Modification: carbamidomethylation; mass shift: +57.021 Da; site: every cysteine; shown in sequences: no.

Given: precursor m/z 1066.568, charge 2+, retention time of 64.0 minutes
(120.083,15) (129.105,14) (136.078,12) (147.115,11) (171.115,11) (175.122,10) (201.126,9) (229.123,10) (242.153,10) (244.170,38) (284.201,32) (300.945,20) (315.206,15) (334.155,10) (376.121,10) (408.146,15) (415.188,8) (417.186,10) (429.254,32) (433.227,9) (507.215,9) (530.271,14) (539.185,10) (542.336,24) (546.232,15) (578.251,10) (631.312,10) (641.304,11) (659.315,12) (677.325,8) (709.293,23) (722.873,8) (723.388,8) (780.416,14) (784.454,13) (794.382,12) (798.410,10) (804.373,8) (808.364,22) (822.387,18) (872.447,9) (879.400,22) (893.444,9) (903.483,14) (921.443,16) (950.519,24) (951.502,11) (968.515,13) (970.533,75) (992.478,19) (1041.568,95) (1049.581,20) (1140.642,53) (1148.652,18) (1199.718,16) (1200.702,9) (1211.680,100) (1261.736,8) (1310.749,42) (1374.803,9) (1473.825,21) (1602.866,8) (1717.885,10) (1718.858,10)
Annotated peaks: 147.115 -> y1 +K | 244.170 -> y2 +P | 315.206 -> y3 +A | 429.254 -> y4 +N | 542.336 -> y5 +I | 970.533 -> y9 | 1041.568 -> y10 +A | 1140.642 -> y11 +V | 1211.680 -> y12 +A | 1310.749 -> y13 +V | 1473.825 -> y14 +Y | 1602.866 -> y15 +E | 1717.885 -> y16 +D | 171.115 -> b2 +IG | 284.201 -> b3 +I | 530.271 -> b5 +MD | 659.315 -> b6 +E | 822.387 -> b7 +Y | 921.443 -> b8 +V | 129.105 -> y1-H2O | 641.304 -> b6-H2O | 804.373 -> b7-H2O | 794.382 -> a7 | 242.153 -> internal AVA | 376.121 -> internal MDE | 408.146 -> internal DEY | 417.186 -> internal GIMD | 507.215 -> internal DEYV | 539.185 -> internal MDEY | 136.078 -> imm. Y
ID: IGIMDEYVAVAGEEIINAPK
How sure: 99%
PTMs: none | Molecular formula: C95H154N22O31S | Monoisotopic mass: 2131.0871 Da | From protein: N-acetylglucosamine-6-phosphate deacetylase (nagA, A0A1D2LZL7) | Protein positions: 31-50 | Organism: Brochothrix thermosphacta | Measured neutral mass: 2131.121 Da

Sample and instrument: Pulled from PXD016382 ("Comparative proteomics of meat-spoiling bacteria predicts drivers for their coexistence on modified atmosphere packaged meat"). Proteolysis: trypsin. The mass spectrometer used was Q Exactive HF-X, with HCD as the fragmentation method.